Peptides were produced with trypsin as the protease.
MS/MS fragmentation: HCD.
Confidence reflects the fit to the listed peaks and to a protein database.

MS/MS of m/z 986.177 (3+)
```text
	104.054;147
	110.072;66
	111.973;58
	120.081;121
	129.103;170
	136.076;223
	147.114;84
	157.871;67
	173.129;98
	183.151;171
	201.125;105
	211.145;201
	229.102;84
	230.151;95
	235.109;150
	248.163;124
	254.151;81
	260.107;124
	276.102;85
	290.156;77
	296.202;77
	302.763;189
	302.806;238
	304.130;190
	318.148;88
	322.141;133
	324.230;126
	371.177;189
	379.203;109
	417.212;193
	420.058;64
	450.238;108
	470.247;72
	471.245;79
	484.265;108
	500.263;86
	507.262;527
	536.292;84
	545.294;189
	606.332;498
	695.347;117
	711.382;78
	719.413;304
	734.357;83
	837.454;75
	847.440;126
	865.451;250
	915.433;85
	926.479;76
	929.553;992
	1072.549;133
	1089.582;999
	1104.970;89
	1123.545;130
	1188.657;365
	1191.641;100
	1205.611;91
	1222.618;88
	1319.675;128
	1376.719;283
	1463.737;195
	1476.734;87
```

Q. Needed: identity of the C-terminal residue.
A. K, that is, lysine.

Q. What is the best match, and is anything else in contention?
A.
  YASILM(+15.99)GISNGVGTLSGMVC(+57.02)PIIVGAMTK - 95%
  YASILM(+15.99)GISNGVGTLSGMVC(+57.02)PLIVGAMTK - 5%

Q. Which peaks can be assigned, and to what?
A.
104.054	immonium M
129.103	y1-H2O
136.076	immonium Y
147.114	y1
173.129	int. SI-CO
183.151	int. PI-CO
201.125	int. SI
211.145	int. PI
230.151	y2-H2O
235.109	b2
248.163	y2
260.107	int. VC(+57.02)
276.102	int. SGM
304.130	b3-H2O
318.148	int. LM(+15.99)G
322.141	b3
324.230	int. PII
371.177	int. C(+57.02)PI
379.203	y3
417.212	b4-H2O
450.238	y4
470.247	int. VC(+57.02)PI
507.262	y5
536.292	y10-H2O^2
545.294	y10^2
606.332	y6
695.347	b6
719.413	y7
734.357	b7-H2O
837.454	a8
847.440	b8-H2O
865.451	b8
929.553	y9
1072.549	y10-NH3
1089.582	y10
1123.545	b11
1188.657	y11
1222.618	b12
1376.719	y13
1463.737	y14
1476.734	b15-NH3